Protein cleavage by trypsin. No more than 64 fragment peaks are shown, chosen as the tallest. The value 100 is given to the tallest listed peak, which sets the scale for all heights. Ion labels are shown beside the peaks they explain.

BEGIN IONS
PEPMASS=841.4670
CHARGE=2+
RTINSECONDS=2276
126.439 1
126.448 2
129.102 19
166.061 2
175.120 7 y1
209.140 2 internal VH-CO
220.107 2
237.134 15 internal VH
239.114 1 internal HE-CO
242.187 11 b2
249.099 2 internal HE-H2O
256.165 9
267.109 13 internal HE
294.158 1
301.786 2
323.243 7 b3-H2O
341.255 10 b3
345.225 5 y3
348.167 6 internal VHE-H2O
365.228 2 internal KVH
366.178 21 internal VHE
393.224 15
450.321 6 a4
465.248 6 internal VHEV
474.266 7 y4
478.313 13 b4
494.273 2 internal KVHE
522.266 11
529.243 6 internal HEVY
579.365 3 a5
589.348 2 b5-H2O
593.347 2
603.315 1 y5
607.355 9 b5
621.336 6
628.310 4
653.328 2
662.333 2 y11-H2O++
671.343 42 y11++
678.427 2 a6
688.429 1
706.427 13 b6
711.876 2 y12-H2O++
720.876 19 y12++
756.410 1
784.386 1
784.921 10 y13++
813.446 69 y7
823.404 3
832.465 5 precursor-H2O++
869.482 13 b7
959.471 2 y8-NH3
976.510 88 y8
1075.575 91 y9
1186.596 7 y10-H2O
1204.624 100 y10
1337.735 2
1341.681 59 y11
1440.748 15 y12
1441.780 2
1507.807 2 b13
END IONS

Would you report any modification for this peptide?
No, nothing to report.

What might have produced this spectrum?
1. IKVHEVYPLEEVAR	0.99